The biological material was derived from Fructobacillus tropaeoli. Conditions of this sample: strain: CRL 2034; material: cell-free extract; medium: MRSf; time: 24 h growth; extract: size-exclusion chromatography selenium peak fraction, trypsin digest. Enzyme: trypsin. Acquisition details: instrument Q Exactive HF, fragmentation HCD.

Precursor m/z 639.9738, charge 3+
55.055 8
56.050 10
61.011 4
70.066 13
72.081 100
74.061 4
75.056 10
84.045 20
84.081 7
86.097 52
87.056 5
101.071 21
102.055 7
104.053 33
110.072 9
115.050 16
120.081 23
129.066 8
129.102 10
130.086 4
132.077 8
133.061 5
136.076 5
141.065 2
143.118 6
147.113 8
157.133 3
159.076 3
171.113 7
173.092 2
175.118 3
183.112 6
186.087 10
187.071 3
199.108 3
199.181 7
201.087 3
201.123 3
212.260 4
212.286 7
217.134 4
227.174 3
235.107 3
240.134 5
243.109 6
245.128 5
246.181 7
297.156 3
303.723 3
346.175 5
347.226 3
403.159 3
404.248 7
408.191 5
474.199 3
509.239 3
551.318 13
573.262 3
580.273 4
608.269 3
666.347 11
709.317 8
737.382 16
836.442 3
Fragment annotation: y1 +K (147.11) | y1^2 (74.06) | y2 +V (246.18) | y3 +T (347.23) | y4 +G (404.25) | y5 +F (551.32) | y6 +D (666.35) | y7 +A (737.38) | y8 +V (836.44) | b2 +TP (199.11) | b3 +F (346.18) | b4 +Y (509.24) | b5 +A (580.27) | b6 +E (709.32) | y1-H2O (129.10) | y1-NH3 (130.09) | a2 (171.11) | int. GG-CO (87.06) | int. GG (115.05) | int. GT-H2O (141.07) | int. GT (159.08) | int. AE-CO (173.09) | int. TV-H2O (183.11) | int. GQ (186.09) | int. AD (187.07) | int. AE (201.09) | int. TV (201.12) | int. PF-CO (217.13) | int. YA (235.11) | int. GGQ (243.11) | int. PF (245.13) | int. PFY (408.19) | int. PFYAE (608.27) | P immonium (70.07) | V immonium (72.08) | E-H2O immonium (84.05) | K-NH3 immonium (84.08) | Q immonium (101.07) | E immonium (102.06) | M immonium (104.05) | F immonium (120.08) | Y immonium (136.08)
Match: TPFYAEMGGQVADFGTVK, probability 0.99
PTMs: none | Calculated monoisotopic mass: 1916.8978 Da | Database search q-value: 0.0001 | Protein match: Alanine--tRNA ligase (alaS, A0ABM9MYZ5) | Protein positions: 511-528 | Precursor neutral mass: 1916.900 Da | Order not fixed by the main ion series: T1-P2, M7-Q10